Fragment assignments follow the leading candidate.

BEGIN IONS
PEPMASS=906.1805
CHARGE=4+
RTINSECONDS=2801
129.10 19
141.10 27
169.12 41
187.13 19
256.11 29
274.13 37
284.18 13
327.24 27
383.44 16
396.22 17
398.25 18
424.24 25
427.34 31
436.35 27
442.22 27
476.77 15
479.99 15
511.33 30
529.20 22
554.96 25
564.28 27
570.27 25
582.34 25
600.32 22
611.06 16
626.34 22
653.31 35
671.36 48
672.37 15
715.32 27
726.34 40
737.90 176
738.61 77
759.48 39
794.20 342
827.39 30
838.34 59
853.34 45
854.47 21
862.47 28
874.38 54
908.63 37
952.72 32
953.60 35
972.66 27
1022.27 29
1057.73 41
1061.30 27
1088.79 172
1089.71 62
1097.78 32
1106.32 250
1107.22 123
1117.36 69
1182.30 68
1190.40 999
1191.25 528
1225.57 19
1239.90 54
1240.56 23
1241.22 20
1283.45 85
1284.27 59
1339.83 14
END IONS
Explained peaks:
mz,ion
1190.40,y22++
794.20,y22+++
1106.32,y20++
737.90,y20+++
1283.45,y24++
1239.90,y23++
671.36,b8
759.48,y7
274.13,b3
908.63,y16++
653.31,b8-H2O
511.33,b6-H2O
256.11,b3-H2O
1022.27,y18++
862.47,y8
442.22,b5
582.34,b7-H2O
424.24,b5-H2O
529.20,b6
600.32,b7
672.37,b8 isotope
Best match: GDTPASAAGDTLSVPAPAVQHEDTIKTECPNTNEGK (fairly high)
Precursor mass error: +0.8 ppm | Explained intensity: 53% | Bonds covered: 13 of 35 | Neutral mass: 3620.693 Da

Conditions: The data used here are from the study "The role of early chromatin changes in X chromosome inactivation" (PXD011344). The sample comes from Mus musculus. The study examines the order of chromatin and transcription changes during X chromosome loss of activity, induced by doxycycline-driven Xist expression in female mouse embryonic stem cells. To find HDAC3 interaction partners, anti-FLAG immunoprecipitations from endogenously 3xFLAG-tagged HDAC3 cells were compared with untagged parental cells by label-free mass spectrometry, in five replicates each. Sample details: strain: TX1072 female embryonic stem cell line or derived clone; material: embryonic stem cell nuclear extract; extract: anti-FLAG immunoprecipitation, on-bead digest. Proteins were proteolysed with trypsin. MS/MS on Orbitrap Fusion, fragmentation by HCD. MS2 resolution: low (0.5 m/z tolerance).